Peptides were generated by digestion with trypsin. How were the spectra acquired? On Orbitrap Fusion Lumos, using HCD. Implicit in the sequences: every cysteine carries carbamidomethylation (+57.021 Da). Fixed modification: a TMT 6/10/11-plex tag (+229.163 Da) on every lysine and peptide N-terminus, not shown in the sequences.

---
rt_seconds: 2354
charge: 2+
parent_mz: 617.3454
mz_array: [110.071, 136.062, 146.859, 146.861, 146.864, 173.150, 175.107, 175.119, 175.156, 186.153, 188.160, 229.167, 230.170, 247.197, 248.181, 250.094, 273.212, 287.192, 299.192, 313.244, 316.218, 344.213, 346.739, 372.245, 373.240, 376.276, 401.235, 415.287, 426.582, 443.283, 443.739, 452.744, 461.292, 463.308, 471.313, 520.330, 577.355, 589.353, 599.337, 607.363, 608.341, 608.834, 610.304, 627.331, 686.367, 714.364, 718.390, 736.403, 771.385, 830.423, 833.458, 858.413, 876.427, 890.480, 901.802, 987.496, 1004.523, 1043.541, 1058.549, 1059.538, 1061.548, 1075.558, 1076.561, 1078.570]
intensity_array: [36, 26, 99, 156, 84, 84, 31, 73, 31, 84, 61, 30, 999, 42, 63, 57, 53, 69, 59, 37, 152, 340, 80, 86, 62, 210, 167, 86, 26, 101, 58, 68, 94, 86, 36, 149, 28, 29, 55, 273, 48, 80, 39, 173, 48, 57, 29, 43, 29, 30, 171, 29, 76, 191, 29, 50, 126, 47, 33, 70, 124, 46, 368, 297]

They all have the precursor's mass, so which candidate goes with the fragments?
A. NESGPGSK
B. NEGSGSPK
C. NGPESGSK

Final answer: C, NGPESGSK.

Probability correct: 99%
Identified fragments:
230.170  intact tag
316.218  a(1)
344.213  b(1)
373.240  a(2)
376.276  y(1)
401.235  b(2)
463.308  y(2)
520.330  y(3)
589.353  y(4)-18
599.337  a(4)
607.363  y(4)
608.341  prec-18^2
608.834  prec-17^2
610.304  b(4)-17
627.331  b(4)
686.367  a(5)
714.364  b(5)
718.390  y(5)-18
736.403  y(5)
771.385  b(6)
830.423  a(7)
833.458  y(6)
858.413  b(7)
890.480  y(7)